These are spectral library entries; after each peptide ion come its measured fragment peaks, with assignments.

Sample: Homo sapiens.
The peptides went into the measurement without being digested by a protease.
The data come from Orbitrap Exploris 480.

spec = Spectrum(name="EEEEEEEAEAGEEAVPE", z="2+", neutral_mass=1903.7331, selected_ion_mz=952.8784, msms=[(101.071,41),(102.055,23,"a1"),(109.028,21),(126.055,38),(127.039,27),(129.103,30),(138.055,62),(143.070,25),(168.066,31),(173.045,30),(185.081,24),(186.076,23),(204.087,87),(227.103,31,"y2-H2O"),(232.082,21),(245.114,1000,"y2"),(259.092,32,"b2"),(344.184,23,"y3"),(357.162,22),(388.136,26,"b3"),(486.215,22),(557.261,21),(587.233,21),(646.219,28,"b5"),(657.791,22),(658.281,25),(695.982,31),(733.678,48),(734.013,38),(734.345,21),(775.261,28,"b6"),(809.045,55),(809.371,44),(846.287,21),(904.307,46,"b7"),(907.921,27),(931.424,25),(935.419,32),(935.683,39),(935.934,35),(948.941,27),(949.186,28),(957.333,30,"b8-H2O"),(975.345,61,"b8"),(1043.475,26),(1091.026,43),(1091.507,36),(1100.017,124),(1100.999,35),(1104.389,69,"b9"),(1109.524,23),(1166.539,21),(1175.422,52,"b10"),(1204.559,58),(1204.898,21),(1213.072,158),(1214.060,40),(1232.446,23,"b11"),(1327.114,33),(1361.485,27,"b12"),(1490.550,25,"b13"),(1561.569,36,"b14"),(1660.657,23,"b15"),(1661.633,20)])
Match confidence: secure

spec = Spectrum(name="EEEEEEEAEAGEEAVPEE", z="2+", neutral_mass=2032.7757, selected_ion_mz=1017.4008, msms=[(102.055,12,"a1"),(126.055,24),(138.055,42),(143.070,12),(155.082,16),(168.065,23),(186.076,19),(199.108,67,"internal PE-CO"),(204.087,52),(227.103,234,"internal PE"),(232.081,15),(241.082,20,"b2-H2O"),(259.093,91,"b2"),(277.104,44,"y2"),(284.125,33),(356.145,27,"y3-H2O"),(366.140,14),(370.125,19,"b3-H2O"),(374.156,1000,"y3"),(387.153,16,"internal EAGE"),(388.136,30,"b3"),(394.134,13),(458.189,12),(473.226,34,"y4"),(486.221,12),(499.167,21,"b4-H2O"),(517.179,21,"b4"),(557.259,25),(587.233,15),(588.222,19),(628.209,23,"b5-H2O"),(646.224,27,"b5"),(658.275,13),(686.302,18),(699.252,13),(716.278,11),(717.259,24),(757.339,13),(775.266,29,"b6"),(828.298,11),(845.322,11),(846.302,26),(886.333,14),(904.303,39,"b7"),(917.344,14),(957.332,21,"b8-H2O"),(975.345,60,"b8"),(1046.397,14),(1086.394,15),(1104.389,60,"b9"),(1157.430,18),(1175.423,58,"b10"),(1232.464,18),(1256.236,12),(1261.568,11),(1261.895,18),(1262.253,23),(1262.600,14),(1361.490,26,"b12"),(1490.546,18,"b13"),(1561.565,34,"b14"),(1642.649,16),(1643.628,11),(1660.640,35,"b15")])
Match confidence: secure

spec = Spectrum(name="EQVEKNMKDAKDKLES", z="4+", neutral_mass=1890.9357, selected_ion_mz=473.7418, msms=[(102.055,212,"a1"),(106.050,379,"y1"),(112.051,65),(129.066,208),(129.102,676),(147.076,56),(160.043,81),(178.053,883),(200.140,53,"internal AK"),(201.123,63,"internal VE-CO"),(210.025,70),(212.103,89),(217.082,99,"y2-H2O"),(229.120,53,"internal VE"),(240.098,315,"b2-H2O"),(258.109,81,"b2"),(262.058,88),(288.865,115),(296.925,54),(311.172,62),(339.162,87,"b3-H2O"),(343.198,80),(360.202,77,"y6²⁺"),(386.713,78,"y7-H2O²⁺"),(395.719,1000,"y7²⁺"),(453.235,69,"y8²⁺"),(455.078,92),(456.186,60),(460.481,82),(464.737,146),(464.984,328),(465.232,243),(469.239,920,"precursor-H2O⁴⁺"),(469.490,928,"precursor-NH3⁴⁺"),(469.579,79,"y12³⁺"),(469.980,124),(470.233,197),(470.433,92),(470.631,65),(506.593,138),(510.605,68),(512.596,188,"y13³⁺"),(534.246,150),(541.622,74),(542.758,666,"b9-H2O²⁺"),(545.620,409,"y14³⁺"),(546.609,75),(551.765,137,"b9²⁺"),(578.289,57),(582.631,99),(582.804,59,"y10²⁺"),(584.629,59),(590.302,232),(591.299,304,"y5"),(591.965,66),(596.309,61,"b15³⁺"),(639.821,64,"y11²⁺"),(640.317,68,"y11²⁺ 13C"),(651.347,63),(685.388,55),(703.877,61,"y12²⁺"),(728.347,55),(746.354,57),(768.393,59,"y13²⁺")])
Match confidence: secure